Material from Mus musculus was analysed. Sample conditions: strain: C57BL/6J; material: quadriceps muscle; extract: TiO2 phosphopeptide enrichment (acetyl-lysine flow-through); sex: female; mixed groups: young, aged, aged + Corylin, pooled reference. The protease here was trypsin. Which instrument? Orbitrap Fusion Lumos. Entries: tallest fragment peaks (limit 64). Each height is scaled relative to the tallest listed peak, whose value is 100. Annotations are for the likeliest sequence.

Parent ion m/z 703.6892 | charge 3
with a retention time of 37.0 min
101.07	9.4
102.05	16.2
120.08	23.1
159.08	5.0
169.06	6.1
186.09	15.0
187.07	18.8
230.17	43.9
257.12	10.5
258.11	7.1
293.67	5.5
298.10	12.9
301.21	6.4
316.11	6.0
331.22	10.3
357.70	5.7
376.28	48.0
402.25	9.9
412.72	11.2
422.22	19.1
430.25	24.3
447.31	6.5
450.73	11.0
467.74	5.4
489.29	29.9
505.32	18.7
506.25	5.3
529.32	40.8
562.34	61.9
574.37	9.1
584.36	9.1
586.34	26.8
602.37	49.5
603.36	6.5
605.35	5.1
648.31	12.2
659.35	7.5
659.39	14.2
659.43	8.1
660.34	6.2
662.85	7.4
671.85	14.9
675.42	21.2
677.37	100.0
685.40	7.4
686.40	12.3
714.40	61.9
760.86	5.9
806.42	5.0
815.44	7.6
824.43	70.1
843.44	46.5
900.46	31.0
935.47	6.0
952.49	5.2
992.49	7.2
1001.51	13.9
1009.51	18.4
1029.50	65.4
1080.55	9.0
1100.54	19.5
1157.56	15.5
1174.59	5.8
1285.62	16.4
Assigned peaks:
101.07  immonium Q
102.05  immonium E
120.08  immonium F
159.08  internal-EG-CO
169.06  internal-EG-H2O
186.09  internal-GQ
187.07  internal-EG
230.17  intact tag
257.12  internal-AGQ
258.11  internal-QE
298.10  internal-EGE-H2O
301.21  b1
316.11  internal-EGE
376.28  y1
402.25  a2
412.72  y5^2
430.25  b2
467.74  y6-H2O^2
505.32  y2
529.32  b3
562.34  y3
586.34  b4
659.35  y4-H2O
660.34  y4-NH3
677.37  y4
686.40  a5
714.40  b5
806.42  y5-H2O
815.44  a6
824.43  y5
843.44  b6
900.46  b7
935.47  y6-NH3
952.49  y6
992.49  y7-NH3
1001.51  a8
1009.51  y7
1029.50  b8
1080.55  y8
1100.54  b9
1157.56  b10
1285.62  b11
Candidates, best first: {"[TMT6plex]-AEVGQEGEAGQFDGEK[TMT6plex]": "99%"}
Modifications: a TMT 6/10/11-plex tag on the N-terminus and a TMT 6/10/11-plex tag on K16; Calculated mass: 2108.0428 Da; Precursor mass error: +1.4 ppm; Explained intensity: 78%; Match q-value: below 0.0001